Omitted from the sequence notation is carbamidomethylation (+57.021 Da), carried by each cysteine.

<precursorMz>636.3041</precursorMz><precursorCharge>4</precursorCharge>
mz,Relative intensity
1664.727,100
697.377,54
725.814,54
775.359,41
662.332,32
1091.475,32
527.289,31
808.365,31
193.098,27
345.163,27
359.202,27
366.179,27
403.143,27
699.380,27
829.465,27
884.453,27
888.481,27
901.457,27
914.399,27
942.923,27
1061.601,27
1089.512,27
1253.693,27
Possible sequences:
* ACLISLGYDVENDRQGDAEFNR	90%
Molecular formula: C106H164N32O39S
Theoretical neutral mass: 2541.1554 Da
Explained intensity: 46%
Protein match: Alpha-actinin-4 (Actn4, P57780)
Protein positions: 793-814
Measured neutral mass: 2541.187 Da
Order not fixed by the main ion series: A1-L3, I4-L6, E11-Q15, G16-R22
Peak annotations: y7 = 808.365; y12++ = 725.814; y13++ = 775.359; y14 = 1664.727; y15++ = 914.399; y16++ = 942.923; b3 = 345.163; b7-H2O = 697.377

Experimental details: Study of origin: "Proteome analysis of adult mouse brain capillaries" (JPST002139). The sample was prepared from Mus musculus. The study sets up a method to isolate brain capillaries from a single mouse brain for proteomic analysis of the blood-brain barrier. This deposit holds the adult mouse data: brain capillary fractions and whole brain lysates, later compared with neonatal capillary fractions. Sample conditions: time: adult. Digested with trypsin. Measured on TripleTOF 5600.